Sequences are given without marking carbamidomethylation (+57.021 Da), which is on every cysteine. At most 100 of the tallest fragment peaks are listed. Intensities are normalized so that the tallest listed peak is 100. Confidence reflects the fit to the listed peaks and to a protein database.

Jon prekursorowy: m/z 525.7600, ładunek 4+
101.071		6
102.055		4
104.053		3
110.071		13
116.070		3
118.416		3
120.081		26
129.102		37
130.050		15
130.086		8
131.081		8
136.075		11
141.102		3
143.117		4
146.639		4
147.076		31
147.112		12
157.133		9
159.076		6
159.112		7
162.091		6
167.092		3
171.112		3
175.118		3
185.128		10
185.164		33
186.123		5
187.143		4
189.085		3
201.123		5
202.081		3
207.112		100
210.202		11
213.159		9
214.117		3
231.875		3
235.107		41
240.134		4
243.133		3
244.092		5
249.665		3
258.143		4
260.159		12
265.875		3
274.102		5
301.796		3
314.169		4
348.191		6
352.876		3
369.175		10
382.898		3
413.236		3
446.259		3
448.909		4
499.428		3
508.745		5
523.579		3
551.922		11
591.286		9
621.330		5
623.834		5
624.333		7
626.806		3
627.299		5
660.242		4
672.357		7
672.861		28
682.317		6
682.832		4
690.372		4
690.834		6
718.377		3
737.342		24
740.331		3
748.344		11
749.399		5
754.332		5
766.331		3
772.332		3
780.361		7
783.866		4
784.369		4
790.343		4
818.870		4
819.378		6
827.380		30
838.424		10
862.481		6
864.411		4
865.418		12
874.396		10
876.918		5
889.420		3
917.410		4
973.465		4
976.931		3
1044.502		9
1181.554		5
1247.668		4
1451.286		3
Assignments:
- 147.112: y1 +K
- 737.342: y6
- 369.175: y6++
- 874.396: y7 +H
- 973.465: y8 +V
- 1044.502: y9 +A
- 1181.554: y10 +H
- 591.286: y10++
- 626.806: y11++ +A
- 690.834: y12++ +Q
- 748.344: y13++ +D
- 783.866: y14++ +A
- 827.380: y15++ +S
- 551.922: y15+++
- 876.918: y16++ +V
- 235.107: b2 +SF
- 348.191: b3 +L
- 129.102: y1-H2O
- 130.086: y1-NH3
- 258.143: y2-H2O
- 682.317: y12-NH3++
- 818.870: y15-NH3++
- 207.112: a2
- 131.081: SA-CO internal
- 143.117: AV-CO internal
- 159.076: SA internal
- 171.112: AV internal
- 185.164: LV-CO internal
- 213.159: LV internal
- 244.092: DQ internal
- 274.102: SAD internal
- 101.071: immonium Q
- 102.055: immonium E
- 110.071: immonium H
- 120.081: immonium F
- 136.075: immonium Y
- 784.369: y14++ iso1
- 819.378: y15-NH3++ iso1
Plausible peptides:
1. SFLVSADQAHAVHPNYSEK - very high
Mods: none; Molecular formula: C93H138N26O30; Theoretical neutral mass: 2099.0072 Da; Error: +1.7 ppm; Intensity explained: 59%; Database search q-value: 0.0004; Source protein: Aspartyl aminopeptidase (LOC116295452, A0A6P8HRV8); Position in protein: 344-362

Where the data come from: The sample was taken from Actinia fragacea. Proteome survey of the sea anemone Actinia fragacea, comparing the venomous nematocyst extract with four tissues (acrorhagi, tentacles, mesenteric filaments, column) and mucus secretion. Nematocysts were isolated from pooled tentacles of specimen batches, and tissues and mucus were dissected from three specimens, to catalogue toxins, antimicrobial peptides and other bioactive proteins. Sample details: extract: SDT buffer protein extract, trypsin digest. Peptides were generated by digestion with trypsin. Mass spectrometer used: Q Exactive HF.